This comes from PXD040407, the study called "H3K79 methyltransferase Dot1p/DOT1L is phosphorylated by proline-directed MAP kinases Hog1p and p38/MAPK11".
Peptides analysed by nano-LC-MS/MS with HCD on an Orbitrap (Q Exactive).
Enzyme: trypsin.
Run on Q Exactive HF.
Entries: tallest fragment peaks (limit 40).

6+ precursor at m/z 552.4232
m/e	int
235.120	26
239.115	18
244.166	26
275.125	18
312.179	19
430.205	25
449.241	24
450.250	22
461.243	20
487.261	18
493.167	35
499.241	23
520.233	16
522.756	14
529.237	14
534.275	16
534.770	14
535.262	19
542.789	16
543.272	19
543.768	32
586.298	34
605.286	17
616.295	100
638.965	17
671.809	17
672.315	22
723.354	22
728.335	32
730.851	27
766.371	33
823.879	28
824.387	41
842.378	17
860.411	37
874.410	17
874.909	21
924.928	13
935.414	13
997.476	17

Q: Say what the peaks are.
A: y2 at 312.179, y3 at 449.241, y4 at 586.298, y5 at 723.354, y6 at 860.411, y7 at 997.476, y7++ at 499.241, y9++ at 616.295, y11++ at 730.851, y12++ at 766.371, y13++ at 823.879, y14++ at 874.410, y15++ at 924.928, b4 at 430.205, b7 at 728.335, b8 at 842.378, b10++ at 529.237, b10-H2O++ at 520.233, b13-H2O++ at 671.809, int(PH) at 235.120, int(HH) at 275.125, b13-H2O++ M+1 at 672.315, y13++ M+1 at 824.387, y14++ M+1 at 874.909

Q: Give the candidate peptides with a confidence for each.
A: DSARPSNNNTTTTTTTDATQPHHHHHHHR
Conf.: almost certain

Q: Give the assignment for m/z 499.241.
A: At m/z 499.241: y7++, corresponding to the last 7 residues (HHHHHHR), charge 2+.

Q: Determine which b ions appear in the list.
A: b4, b7, b8 and b10.

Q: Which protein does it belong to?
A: Increased sodium tolerance protein 2 (IST2, P38250), residues 875 to 903.